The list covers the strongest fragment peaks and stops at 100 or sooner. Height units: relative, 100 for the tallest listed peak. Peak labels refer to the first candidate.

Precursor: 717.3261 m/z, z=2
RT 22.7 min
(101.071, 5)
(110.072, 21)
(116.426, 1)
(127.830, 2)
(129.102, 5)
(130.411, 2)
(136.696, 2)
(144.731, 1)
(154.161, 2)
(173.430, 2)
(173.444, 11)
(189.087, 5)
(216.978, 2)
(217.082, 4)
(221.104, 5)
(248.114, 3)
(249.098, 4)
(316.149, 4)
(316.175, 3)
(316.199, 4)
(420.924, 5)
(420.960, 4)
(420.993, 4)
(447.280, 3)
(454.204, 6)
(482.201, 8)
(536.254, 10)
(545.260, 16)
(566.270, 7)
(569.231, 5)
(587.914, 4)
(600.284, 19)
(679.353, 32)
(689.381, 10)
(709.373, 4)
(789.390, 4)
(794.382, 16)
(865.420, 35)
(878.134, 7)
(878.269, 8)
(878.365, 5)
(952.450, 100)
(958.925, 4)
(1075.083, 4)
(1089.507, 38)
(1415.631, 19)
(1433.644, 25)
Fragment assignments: 566.270: y4 | 679.353: y5 | 794.382: y6 | 865.420: y7 | 952.450: y8 | 1089.507: y9 | 545.260: y9++ | 217.082: b2 | 482.201: b4 | 569.231: b5 | 536.254: y9-H2O++ | 600.284: y10-H2O++ | 189.087: a2 | 454.204: a4 | 1433.644: p | 101.071: immonium Q | 110.072: immonium H
Call: SEQHSADLNRNY
Match confidence: 99%
Next best: none in contention
Modifications: none | Formula: C58H88N20O23 | Monoisotopic mass: 1432.6331 Da | Cleavages seen: 7 of 11 | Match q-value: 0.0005 | Protein: Tyrosine-protein phosphatase non-receptor type 12 (PTPN12, Q05209) | Precursor neutral mass: 1432.638 Da | Residues the ladder does not order: S1-E2, N9-Y12

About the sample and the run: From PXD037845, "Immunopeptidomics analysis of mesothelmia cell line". The sample comes from Homo sapiens. Measurement was carried out with no protease digestion. Acquired on Orbitrap Fusion.